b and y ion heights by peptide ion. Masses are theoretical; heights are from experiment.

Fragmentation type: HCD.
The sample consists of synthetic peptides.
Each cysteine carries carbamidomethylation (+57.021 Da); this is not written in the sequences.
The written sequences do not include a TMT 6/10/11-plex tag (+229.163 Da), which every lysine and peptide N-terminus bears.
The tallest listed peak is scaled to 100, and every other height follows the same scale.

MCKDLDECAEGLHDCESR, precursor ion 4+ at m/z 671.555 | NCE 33
175.119 13 y1
262.151 50 y2
402.159 100 y6^2
458.701 10 y7^2
487.211 49 y8^2
497.267 39 b4^2
551.224 38 y4
551.733 8 y9^2
553.809 22 b5^2
587.251 9 y10^2
611.322 63 b6^2
666.251 82 y5
673.323 18 b13^3
675.844 50 b7^2
711.665 32 b14^3
731.788 12 y12^2
755.859 33 b8^2
765.009 9 b15^3
791.377 53 b9^2
803.310 69 y6
808.023 43 b16^3
837.034 8 b17^3
855.899 54 b10^2
884.409 94 b11^2
916.394 5 y7
940.951 34 b12^2
973.416 25 y8
1102.458 8 y9
1173.495 5 y10

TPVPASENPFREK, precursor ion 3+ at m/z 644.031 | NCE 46
331.218 100 b1
376.276 55 y1
428.271 5 b2
453.274 11 y5^2
505.318 39 y2
510.295 19 y6^2
527.339 79 b3
618.333 3 y8^2
653.851 7 y9^2
695.429 10 b5
702.378 64 y10^2
751.912 4 y11^2
782.461 5 b6
800.438 9 y12^2
905.541 13 y5
911.504 7 b7
1019.584 8 y6
1235.658 4 y8
1306.695 4 y9
1403.748 15 y10

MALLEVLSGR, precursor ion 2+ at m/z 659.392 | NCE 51
175.119 47 y1
232.140 14 y2
319.172 13 y3
361.211 70 b1
432.257 100 y4
531.325 17 y5
545.332 98 b3
658.416 46 b4
660.367 4 y6
773.452 3 y7
787.459 35 b5
886.527 4 b6
957.573 2 y9

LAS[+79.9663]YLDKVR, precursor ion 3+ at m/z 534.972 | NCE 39
175.119 52 y1
274.187 5 y2
316.226 100 y3^2
343.254 20 b1
373.740 15 y4^2
414.291 12 b2
430.282 7 y5^2
511.813 21 y6^2
631.445 3 y3
746.472 4 y4

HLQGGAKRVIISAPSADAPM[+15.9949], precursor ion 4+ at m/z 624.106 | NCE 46
166.053 38 y1
263.106 100 y2
304.690 1 b3^2
334.143 3 y3
367.229 16 b1
384.241 1 b7^3
436.275 4 b8^3
469.298 1 b9^3
480.313 7 b2
506.993 3 b10^3
544.687 3 b11^3
573.698 12 b12^3
575.858 2 b7^2
597.377 9 b13^3
608.372 4 b3
629.728 3 b14^3
653.909 3 b8^2
658.739 4 b15^3
665.393 1 b4
682.418 3 b16^3
703.443 3 b9^2
720.760 5 b17^3
759.985 5 b10^2
816.527 4 b11^2
860.043 5 b12^2
895.562 3 b13^2

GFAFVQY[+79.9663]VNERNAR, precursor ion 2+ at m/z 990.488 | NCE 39
175.119 30 y1
246.156 19 y2
287.192 69 b1
360.199 44 y3
429.731 1 y7^2
434.260 89 b2
505.297 100 b3
516.300 22 y4
645.343 7 y5
652.366 97 b4
664.809 2 y10^2
738.343 4 y11^2
751.434 50 b5
759.386 6 y6
773.862 3 y12^2
810.892 6 b11^2
847.396 4 y13^2
858.454 4 y7
867.914 8 b12^2
879.493 42 b6
903.432 13 b13^2
1101.484 4 y8
1122.522 8 b7
1221.591 5 b8
1229.542 5 y9
1328.611 4 y10
1464.676 2 b10
1475.679 2 y11
1546.716 2 y12

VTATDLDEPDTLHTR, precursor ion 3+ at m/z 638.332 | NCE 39
175.119 11 y1
207.116 3 y3^2
276.167 13 y2
314.182 2 y5^2
329.239 20 b1
371.696 1 y6^2
413.226 21 y3
420.222 16 y7^2
430.286 18 b2
501.323 24 b3
526.310 11 y4
602.371 15 b4
627.357 37 y5
717.398 100 b5
742.384 21 y6
830.482 7 b6
839.437 48 y7
945.509 28 b7
968.480 6 y8
1074.552 6 b8
1083.506 7 y9

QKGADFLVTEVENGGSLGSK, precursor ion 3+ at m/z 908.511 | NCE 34
358.229 3 b1
376.276 25 y1
422.276 3 b4^2
463.308 18 y2
479.790 66 b5^2
520.329 56 y3
553.324 43 b6^2
609.866 100 b7^2
633.413 21 y4
659.400 80 b8^2
709.924 39 b9^2
715.487 2 b2
720.445 17 y5
774.445 97 b10^2
777.467 20 y6
823.980 35 b11^2
834.488 38 y7
843.545 3 b4
888.501 33 b12^2
945.522 11 b13^2
948.531 32 y8
958.572 9 b5
974.033 6 b14^2
1002.544 5 b15^2
1046.060 5 b16^2
1077.574 32 y9
1105.641 5 b6
1176.642 11 y10
1218.725 7 b7
1305.685 7 y11
1317.793 9 b8
1406.732 6 y12
1505.801 3 y13
1547.883 3 b10

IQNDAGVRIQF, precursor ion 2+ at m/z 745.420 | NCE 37
166.086 3 y1
294.145 4 y2
343.254 37 b1
407.229 2 y3
471.313 20 b2
542.309 32 b8^2
563.330 5 y4
585.356 13 b3
598.851 5 b9^2
662.398 3 y5
662.880 15 b10^2
700.383 75 b4
719.420 9 y6
771.420 18 b5
790.457 100 y7
828.441 42 b6
905.484 7 y8
927.510 15 b7
1019.527 12 y9
1147.585 28 y10

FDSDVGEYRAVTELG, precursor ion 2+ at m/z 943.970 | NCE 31
189.123 5 y2
377.239 29 b1
419.214 2 y4
492.266 89 b2
579.298 7 b3
597.312 6 y11^2
649.814 28 b9^2
685.333 7 b10^2
694.325 100 b4
698.341 5 y13^2
734.867 16 b11^2
745.420 6 y7
785.391 16 b12^2
793.393 24 b5
849.912 84 b13^2
850.414 57 b6
906.454 58 b14^2
908.484 61 y8
979.457 57 b7
1037.526 3 y9
1094.548 17 y10
1142.520 5 b8
1193.616 66 y11
1308.643 6 y12
1395.675 42 y13
1510.702 12 y14

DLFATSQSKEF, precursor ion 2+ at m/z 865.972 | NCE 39
345.197 100 b1
458.281 42 b2
605.350 32 b3
652.387 7 y3
676.387 17 b4
718.911 3 b9^2
739.419 11 y4
777.434 9 b5
783.432 4 b10^2
864.466 4 b6
867.477 3 y5
954.509 7 y6
992.525 3 b7
1055.557 7 y7
1079.557 2 b8
1126.594 6 y8
1273.663 4 y9
1386.747 2 y10

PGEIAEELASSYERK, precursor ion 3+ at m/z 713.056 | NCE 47
266.692 9 y2^2
331.213 4 y3^2
376.276 84 y1
384.244 16 b2
499.777 3 y6^2
513.287 100 b3
532.377 14 y2
591.838 4 y8^2
626.371 54 b4
697.408 43 b5
756.399 6 y11^2
824.483 5 y4
826.451 41 b6
911.515 3 y5
955.493 33 b7
998.547 6 y6
1068.578 7 b8
1069.584 14 y7
1182.668 7 y8
1311.711 5 y9
1440.753 4 y10
1511.790 3 y11

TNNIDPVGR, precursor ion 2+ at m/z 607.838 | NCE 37
175.119 9 y1
232.140 3 y2
331.218 5 b1
428.262 100 y4
445.261 3 b2
543.289 1 y5
559.304 13 b3
672.388 6 b4
787.415 62 b5
884.468 3 b6
983.536 2 b7
1040.557 2 b8